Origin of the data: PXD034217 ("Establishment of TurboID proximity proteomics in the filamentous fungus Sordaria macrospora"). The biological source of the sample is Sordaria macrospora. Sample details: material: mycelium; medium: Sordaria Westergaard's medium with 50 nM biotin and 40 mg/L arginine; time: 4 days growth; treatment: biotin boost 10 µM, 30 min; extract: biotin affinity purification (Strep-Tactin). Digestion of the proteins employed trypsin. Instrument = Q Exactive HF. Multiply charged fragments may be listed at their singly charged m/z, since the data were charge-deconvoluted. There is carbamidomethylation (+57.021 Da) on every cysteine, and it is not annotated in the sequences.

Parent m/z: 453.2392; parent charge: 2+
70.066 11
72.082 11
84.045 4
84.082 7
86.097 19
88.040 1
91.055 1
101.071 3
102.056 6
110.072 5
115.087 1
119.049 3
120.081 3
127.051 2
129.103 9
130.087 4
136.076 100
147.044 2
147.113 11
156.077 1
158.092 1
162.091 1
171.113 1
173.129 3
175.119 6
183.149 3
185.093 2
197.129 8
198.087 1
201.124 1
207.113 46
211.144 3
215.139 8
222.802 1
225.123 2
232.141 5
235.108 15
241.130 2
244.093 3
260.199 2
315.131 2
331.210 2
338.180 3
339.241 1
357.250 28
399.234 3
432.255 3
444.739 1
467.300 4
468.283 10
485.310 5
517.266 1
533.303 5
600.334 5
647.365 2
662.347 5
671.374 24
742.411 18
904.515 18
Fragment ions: 147.113 [y1], 260.199 [y2], 357.250 [y3], 485.310 [y4], 600.334 [y5], 671.374 [y6], 742.411 [y7], 235.108 [b2], 129.103 [y1-H2O], 130.087 [y1-NH3], 339.241 [y3-H2O], 467.300 [y4-H2O], 468.283 [y4-NH3], 207.113 [a2], 183.149 [PL-CO internal], 211.144 [PL internal], 244.093 [DQ internal], 315.131 [ADQ internal], 70.066 [imm P], 84.045 [imm Q-NH3], 84.082 [imm K-NH3], 86.097 [imm L/I], 88.040 [imm D], 101.071 [imm Q], 136.076 [imm Y]
Suggested sequence: YAADQPLK, very high
Modified residues: none; Molecular formula: C41H64N10O13; Calculated mass: 904.4654 Da; Error: -1.7 ppm; Intensity explained: 73%; Cleavages seen: 7 of 7; From protein: Adenosylhomocysteinase (SMACR_03032, A0A8S8ZTV9); Taxon: Sordaria macrospora; Stretches of unproven order: none